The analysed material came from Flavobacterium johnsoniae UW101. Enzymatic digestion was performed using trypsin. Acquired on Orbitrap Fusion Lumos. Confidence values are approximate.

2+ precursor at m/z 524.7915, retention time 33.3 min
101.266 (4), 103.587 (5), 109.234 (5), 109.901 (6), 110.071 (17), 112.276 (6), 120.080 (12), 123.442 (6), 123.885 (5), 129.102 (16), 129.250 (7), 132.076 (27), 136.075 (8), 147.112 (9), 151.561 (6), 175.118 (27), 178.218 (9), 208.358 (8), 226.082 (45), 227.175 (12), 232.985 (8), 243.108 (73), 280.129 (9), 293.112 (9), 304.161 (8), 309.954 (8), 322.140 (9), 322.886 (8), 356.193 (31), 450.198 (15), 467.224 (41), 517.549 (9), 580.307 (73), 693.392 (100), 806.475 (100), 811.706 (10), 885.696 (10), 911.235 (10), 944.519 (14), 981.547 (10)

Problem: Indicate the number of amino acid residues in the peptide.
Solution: Its length is 8 residues.

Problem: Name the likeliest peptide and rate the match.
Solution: NQLLIYER
Match confidence: 99%

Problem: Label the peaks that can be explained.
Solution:
ion	m/z
imm. Y	136.075
y1	175.118
b2-17	226.082
internal LL	227.175
b2	243.108
internal YE	293.112
y2	304.161
b3	356.193
y3-17	450.198
y3	467.224
y4	580.307
y5	693.392
y6	806.475

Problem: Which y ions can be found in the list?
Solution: y1, y2, y3, y4, y5 and y6.